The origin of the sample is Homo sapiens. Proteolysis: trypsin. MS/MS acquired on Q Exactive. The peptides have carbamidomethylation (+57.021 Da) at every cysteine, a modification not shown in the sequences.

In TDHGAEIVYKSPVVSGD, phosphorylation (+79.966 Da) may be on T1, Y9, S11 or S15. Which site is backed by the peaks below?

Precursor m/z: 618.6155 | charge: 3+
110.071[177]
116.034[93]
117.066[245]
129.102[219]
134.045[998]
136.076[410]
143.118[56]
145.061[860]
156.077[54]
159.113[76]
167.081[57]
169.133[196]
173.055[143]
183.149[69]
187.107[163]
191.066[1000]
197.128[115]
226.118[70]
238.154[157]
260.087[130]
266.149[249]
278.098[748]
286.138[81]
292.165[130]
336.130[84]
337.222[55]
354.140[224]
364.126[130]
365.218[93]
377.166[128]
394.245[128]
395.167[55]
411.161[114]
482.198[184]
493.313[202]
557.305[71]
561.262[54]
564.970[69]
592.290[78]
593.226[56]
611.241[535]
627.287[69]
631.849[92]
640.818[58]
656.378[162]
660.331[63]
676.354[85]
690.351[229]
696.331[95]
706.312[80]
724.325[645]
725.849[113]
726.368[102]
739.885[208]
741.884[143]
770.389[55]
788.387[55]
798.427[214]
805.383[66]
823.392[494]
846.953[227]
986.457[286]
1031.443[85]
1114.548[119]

S11 bears the modification, and the peptide is TDHGAEIVYKS(+79.97)PVVSGD. For b9 at 986.457 and b10 at 1114.548, S11 gives a match and placement on Y9 gives none. Agreement with y3 at 278.098 and y4 at 377.166 is found for S11 but not for S15. When tested against b6 at 611.241, b7 at 724.325 and b9 at 986.457, the placement at S11 holds and the placement at T1 does not.

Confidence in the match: high
Explained peaks:
- y2, 191.07
- y1, 134.05
- internal-SG, 145.06
- y3, 278.10
- b7, 724.33
- b6, 611.24
- b8, 823.39
- imm. Y, 136.08
- b9, 986.46
- internal-SG-28, 117.07
- b13-98^2+, 690.35
- b3, 354.14
- b14-98^2+, 739.89
- internal-PV-28, 169.13
- b5, 482.20
- imm. H, 110.07
- internal-VS, 187.11
- y2-18, 173.06
- internal-S(+79.97)PV, 364.13
- y3-18, 260.09
- internal-YK, 292.17
- y4, 377.17
- b10, 1114.55
- internal-PV, 197.13
- b4, 411.16
- a7, 696.33
- y1-18, 116.03
- y9, 1031.44
- b3-18, 336.13
- b7-18, 706.31
- b11-98^2+, 592.29
- internal-VS-28, 159.11
- b8-18, 805.38
- b12-98^2+, 640.82
- b6-18, 593.23
- y15-98^2+, 770.39
- internal-HGAE, 395.17